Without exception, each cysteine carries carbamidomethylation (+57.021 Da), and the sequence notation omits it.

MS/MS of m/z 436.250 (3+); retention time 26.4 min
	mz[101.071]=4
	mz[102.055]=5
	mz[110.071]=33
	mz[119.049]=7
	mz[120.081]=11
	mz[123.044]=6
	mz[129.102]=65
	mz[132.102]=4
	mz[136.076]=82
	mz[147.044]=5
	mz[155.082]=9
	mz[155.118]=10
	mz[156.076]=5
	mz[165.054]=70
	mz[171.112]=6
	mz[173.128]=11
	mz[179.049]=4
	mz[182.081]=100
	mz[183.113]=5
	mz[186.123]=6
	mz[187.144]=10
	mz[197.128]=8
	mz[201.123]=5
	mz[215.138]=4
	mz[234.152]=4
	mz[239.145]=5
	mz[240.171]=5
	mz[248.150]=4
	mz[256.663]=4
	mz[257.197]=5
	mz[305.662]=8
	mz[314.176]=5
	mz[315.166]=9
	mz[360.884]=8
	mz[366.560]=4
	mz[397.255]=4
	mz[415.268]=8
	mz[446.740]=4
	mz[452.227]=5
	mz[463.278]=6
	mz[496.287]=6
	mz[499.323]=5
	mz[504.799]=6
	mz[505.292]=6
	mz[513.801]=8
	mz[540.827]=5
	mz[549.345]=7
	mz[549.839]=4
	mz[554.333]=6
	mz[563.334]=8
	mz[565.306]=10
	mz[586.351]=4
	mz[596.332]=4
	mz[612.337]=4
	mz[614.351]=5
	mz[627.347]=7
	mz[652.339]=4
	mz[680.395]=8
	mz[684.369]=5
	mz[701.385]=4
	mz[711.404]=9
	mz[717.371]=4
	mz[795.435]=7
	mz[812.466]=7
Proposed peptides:
- KKASPN(deam)GKLTVY (confidence 0.98)
PTMs: deamidation on N6
Calculated mass: 1305.7293 Da
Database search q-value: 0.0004
Species: Homo sapiens
Order not shown by the fragments: A3-S4
Fragment ions: 182.081: y1; 680.395: y6; 795.435: y7; 446.740: y8^2+; 257.197: b2; 129.102: b2^2+; 415.268: b4; 256.663: b5^2+; 627.347: b6; 314.176: b6^2+; 684.369: b7; 812.466: b8; 463.278: b9^2+; 513.801: b10^2+; 563.334: b11^2+; 240.171: b2-NH3; 397.255: b4-H2O; 248.150: b5-NH3^2+; 305.662: b6-NH3^2+; 504.799: b10-H2O^2+; 505.292: b10-NH3^2+; 554.333: b11-H2O^2+; 173.128: TV-CO internal; 183.113: TV-H2O internal; 186.123: GK internal; 187.144: LT-CO internal; 197.128: LT-H2O internal; 201.123: TV internal; 215.138: LT internal; 612.337: PN(deam)GKLT internal; 136.076: immonium Y

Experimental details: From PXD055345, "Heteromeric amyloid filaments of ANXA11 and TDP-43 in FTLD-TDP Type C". Derived from Homo sapiens. Digested with chymotrypsin. These are HCD spectra acquired on Q Exactive Plus.